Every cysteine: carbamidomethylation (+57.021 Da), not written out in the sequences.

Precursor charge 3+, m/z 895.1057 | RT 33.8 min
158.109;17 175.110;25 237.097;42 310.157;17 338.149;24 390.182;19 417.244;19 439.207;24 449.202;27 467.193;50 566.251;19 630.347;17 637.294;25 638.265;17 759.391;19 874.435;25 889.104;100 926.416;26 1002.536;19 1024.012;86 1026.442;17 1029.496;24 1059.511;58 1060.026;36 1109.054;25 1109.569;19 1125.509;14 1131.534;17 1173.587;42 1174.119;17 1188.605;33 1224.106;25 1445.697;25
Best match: [Acetyl]-GHTEVAPYEVLQEWKDENVELR
Certainty: 99%
Calculated mass: 2682.2926 Da; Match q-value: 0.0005; Measured neutral mass: 2682.295 Da; Residues the ladder does not order: G1-H2, P7-Y8, Q12-E13, N18-V19, E20-R22
Fragment ions:
237.097  b2
338.149  b3
417.244  y3
449.202  b8++
467.193  b4
566.251  b5
630.347  y5
637.294  b6
759.391  y6
874.435  y7
889.104  precursor-H2O+++
1002.536  y8
1024.012  y16++
1026.442  b9
1059.511  y17++
1109.054  y18++
1125.509  b10
1173.587  y19++
1188.605  y9
1224.106  y20++
1445.697  y11

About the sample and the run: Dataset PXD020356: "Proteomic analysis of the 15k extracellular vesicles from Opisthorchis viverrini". This sample is of Opisthorchis viverrini origin. 15k EVs trypsin-shaved for surface peptides; sonicated to release cargo; pellet solubilised in Triton X-100/SDS for membrane proteins; SDS-PAGE in-gel digestion; Zip-Tip desalting; nanoLC C18 3-40% acetonitrile gradient; TripleTOF 6600 positive-mode IDA. The enzyme used for digestion was trypsin. The instrument used was TripleTOF 6600.